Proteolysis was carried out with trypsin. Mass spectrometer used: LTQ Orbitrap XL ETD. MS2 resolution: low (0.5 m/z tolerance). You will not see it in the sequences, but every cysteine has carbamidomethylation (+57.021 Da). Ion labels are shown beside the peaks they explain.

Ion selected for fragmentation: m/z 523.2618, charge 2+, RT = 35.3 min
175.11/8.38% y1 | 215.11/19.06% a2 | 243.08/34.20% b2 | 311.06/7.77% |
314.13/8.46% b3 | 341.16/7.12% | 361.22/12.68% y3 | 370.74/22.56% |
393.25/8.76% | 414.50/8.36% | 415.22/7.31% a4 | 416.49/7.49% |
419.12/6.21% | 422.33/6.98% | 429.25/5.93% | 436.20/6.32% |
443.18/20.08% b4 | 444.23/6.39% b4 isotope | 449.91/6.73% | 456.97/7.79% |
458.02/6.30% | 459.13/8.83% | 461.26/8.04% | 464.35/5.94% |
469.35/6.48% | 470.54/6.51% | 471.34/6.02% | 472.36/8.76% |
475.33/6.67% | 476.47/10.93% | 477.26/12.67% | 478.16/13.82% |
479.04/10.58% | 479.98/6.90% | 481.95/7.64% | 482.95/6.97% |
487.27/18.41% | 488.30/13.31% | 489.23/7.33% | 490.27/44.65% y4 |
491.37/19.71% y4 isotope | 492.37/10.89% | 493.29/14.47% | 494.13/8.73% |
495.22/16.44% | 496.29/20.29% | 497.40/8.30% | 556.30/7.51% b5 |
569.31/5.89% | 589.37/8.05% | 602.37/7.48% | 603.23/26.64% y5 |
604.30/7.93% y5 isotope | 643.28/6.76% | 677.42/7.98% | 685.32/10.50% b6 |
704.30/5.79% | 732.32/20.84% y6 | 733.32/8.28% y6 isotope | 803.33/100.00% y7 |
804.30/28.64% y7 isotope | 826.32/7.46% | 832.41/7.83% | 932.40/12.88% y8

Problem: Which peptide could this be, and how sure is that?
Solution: IEAELEADR (very high)